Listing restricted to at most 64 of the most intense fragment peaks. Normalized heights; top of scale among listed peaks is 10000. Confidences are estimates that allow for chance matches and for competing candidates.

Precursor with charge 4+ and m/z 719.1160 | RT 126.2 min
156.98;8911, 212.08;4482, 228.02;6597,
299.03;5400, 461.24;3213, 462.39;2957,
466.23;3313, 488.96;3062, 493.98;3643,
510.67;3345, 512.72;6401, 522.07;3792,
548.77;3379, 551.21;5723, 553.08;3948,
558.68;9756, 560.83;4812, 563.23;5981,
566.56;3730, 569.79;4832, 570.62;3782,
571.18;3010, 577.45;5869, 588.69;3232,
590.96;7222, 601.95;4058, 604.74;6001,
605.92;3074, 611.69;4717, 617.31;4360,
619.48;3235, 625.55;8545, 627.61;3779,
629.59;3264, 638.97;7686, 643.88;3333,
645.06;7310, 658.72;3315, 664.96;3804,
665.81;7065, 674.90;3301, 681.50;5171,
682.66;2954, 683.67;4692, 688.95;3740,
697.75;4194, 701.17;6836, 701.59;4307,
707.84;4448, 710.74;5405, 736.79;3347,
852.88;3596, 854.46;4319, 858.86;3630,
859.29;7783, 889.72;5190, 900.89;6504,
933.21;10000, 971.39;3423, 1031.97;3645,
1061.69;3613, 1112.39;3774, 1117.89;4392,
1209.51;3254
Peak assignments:
y(18)^2	900.89
y(20)^2	1031.97
b(2)	156.98
b(3)	228.02
b(4)	299.03
b(17)^2	736.79
Peptide call: GVAAPAGTEGFDGGDVAAKTAEALLSGERR, probability 0.99
Molecular formula: C121H197N37O44; Monoisotopic mass: 2872.4315 Da; Backbone bonds with an ion: 6 of 29; Order taken from the database: G1-V2, P5-G10, F11-D12, G13-A17, A18-R30

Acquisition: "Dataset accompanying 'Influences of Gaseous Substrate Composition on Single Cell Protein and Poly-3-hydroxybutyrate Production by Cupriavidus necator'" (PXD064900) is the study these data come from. The sample was obtained from Cupriavidus necator H16. The proteins underwent trypsin digestion. Instrument of acquisition: Orbitrap Fusion Lumos. Fragment tolerance: 0.5 m/z.